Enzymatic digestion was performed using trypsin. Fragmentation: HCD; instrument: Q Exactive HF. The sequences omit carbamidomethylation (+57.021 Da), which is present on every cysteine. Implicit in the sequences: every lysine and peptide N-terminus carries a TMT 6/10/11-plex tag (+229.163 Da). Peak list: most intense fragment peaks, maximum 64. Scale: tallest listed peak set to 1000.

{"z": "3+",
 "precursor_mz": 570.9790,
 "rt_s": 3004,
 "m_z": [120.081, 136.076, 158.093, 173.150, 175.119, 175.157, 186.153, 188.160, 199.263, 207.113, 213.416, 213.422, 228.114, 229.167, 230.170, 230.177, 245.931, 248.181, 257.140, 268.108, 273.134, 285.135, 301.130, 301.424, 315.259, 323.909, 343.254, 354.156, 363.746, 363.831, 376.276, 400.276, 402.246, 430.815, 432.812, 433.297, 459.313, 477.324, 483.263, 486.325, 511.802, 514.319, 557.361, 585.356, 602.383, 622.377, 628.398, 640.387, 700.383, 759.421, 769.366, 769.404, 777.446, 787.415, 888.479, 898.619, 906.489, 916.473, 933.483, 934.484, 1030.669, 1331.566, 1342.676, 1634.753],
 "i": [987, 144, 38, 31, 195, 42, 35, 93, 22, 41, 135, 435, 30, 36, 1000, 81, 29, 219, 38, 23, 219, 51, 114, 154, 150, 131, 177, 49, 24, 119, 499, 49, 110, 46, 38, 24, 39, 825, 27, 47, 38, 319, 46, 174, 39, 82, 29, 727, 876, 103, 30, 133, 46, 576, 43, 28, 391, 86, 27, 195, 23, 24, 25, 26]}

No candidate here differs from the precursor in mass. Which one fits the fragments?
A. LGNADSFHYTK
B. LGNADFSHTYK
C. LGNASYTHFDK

(A)
The b and y ions that match come to 11 for A, 9 for B and 5 for C.

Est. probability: 99%
Labelled peaks: 120.081 [immonium F] | 136.076 [immonium Y] | 230.170 [intact tag] | 257.140 [internal FH-CO] | 273.134 [internal HY-CO] | 285.135 [internal FH] | 301.130 [internal HY] | 315.259 [a(1)] | 343.254 [b(1)] | 376.276 [y(1)] | 400.276 [b(2)] | 459.313 [y(2)-H2O] | 477.324 [y(2)] | 486.325 [a(3)] | 514.319 [b(3)] | 557.361 [a(4)] | 585.356 [b(4)] | 622.377 [y(3)-H2O] | 640.387 [y(3)] | 700.383 [b(5)] | 759.421 [a(6)] | 769.404 [b(6)-H2O] | 777.446 [y(4)] | 787.415 [b(6)] | 906.489 [a(7)] | 916.473 [b(7)-H2O] | 934.484 [b(7)]